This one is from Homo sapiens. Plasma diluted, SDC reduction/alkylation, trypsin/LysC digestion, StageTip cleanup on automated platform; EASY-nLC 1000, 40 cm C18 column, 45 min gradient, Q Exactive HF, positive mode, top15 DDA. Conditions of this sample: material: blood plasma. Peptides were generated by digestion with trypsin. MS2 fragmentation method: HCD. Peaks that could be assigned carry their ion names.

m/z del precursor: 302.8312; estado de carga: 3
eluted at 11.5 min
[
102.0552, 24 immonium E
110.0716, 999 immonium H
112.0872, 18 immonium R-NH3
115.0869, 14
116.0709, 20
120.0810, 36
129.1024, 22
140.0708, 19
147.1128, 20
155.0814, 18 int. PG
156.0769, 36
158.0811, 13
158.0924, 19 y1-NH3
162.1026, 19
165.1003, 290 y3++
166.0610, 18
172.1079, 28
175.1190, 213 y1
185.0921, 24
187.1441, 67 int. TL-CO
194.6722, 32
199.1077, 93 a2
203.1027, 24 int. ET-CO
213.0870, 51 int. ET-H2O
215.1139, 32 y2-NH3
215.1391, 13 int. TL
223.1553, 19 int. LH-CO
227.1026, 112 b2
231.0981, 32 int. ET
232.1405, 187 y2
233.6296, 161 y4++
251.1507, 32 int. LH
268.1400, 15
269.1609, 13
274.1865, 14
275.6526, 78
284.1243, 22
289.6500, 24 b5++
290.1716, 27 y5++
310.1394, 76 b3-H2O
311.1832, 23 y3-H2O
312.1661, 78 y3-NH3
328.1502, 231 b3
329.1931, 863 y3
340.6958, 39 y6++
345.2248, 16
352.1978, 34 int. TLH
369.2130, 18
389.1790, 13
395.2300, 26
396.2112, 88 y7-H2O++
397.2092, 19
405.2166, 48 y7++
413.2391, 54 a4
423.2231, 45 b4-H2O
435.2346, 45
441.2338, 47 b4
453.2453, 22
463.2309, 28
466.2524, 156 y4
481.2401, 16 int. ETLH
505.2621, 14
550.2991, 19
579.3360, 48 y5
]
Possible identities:
#1 PETLHPGR (99%)
Theoretical neutral mass: 905.4719 Da
Bond coverage: 7 of 7
Organism: Homo sapiens
Precursor neutral mass: 905.472 Da